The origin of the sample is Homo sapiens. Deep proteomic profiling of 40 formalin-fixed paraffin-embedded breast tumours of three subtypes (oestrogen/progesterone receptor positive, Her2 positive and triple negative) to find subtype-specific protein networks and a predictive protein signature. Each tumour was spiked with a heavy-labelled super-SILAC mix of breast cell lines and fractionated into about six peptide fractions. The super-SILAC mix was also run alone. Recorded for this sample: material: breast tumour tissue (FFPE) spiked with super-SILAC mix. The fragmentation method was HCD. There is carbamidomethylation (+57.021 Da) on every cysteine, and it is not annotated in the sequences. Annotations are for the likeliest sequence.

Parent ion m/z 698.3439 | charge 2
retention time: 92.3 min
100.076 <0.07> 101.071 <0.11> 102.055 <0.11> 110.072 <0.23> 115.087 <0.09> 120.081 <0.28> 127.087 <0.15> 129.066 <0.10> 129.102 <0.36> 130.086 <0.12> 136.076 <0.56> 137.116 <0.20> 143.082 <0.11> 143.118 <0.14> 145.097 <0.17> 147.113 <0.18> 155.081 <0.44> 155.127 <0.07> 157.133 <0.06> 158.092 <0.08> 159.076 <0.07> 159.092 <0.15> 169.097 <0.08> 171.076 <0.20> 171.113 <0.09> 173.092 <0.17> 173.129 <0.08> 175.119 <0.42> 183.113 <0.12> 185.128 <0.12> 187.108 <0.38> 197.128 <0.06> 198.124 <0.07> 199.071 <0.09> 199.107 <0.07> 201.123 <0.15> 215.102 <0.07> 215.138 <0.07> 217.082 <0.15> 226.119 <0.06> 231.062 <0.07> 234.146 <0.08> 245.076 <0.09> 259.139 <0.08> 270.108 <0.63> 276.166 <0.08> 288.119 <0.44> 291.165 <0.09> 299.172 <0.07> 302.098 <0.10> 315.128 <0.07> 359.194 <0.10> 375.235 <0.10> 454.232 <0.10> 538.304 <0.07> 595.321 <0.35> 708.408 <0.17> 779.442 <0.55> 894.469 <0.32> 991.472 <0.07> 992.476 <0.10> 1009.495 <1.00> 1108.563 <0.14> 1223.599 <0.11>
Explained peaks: y1+ 175.119; y2+ 276.166; y3+ 375.235; y4+ 538.304; y5+ 595.321; y6+ 708.408; y7+ 779.442; y8+ 894.469; y9+ 1009.495; y10+ 1108.563; y11+ 1223.599; b2+ 173.092; b3+ 288.119; y1-NH3+ 158.092; y2-NH3+ 259.139; y9-NH3+ 992.476; b2-H2O+ 155.081; b3-H2O+ 270.108; a2+ 145.097; internal LG-CO 143.118; internal AL-CO 157.133; internal LG 171.113; internal VT-CO 173.129; internal VT-H2O 183.113; internal AL 185.128; internal DV-CO 187.108; internal TD-H2O 199.071; internal VT 201.123; internal DV 215.102; internal TD 217.082; internal N(deam)D 231.062; internal N(deam)DA 302.098; Y immonium 136.076
Candidates: {"ATDVN(deam)DALGYVTR": 0.99}
PTMs: deamidation on N5
Molecular formula: C59H94N16O23
Intensity explained: 67%
Protein: Collagen alpha-1(VI) chain (COL6A1, P12109)
Organism: Homo sapiens
Neutral mass: 1394.673 Da
Order not fixed by the main ion series: A1-T2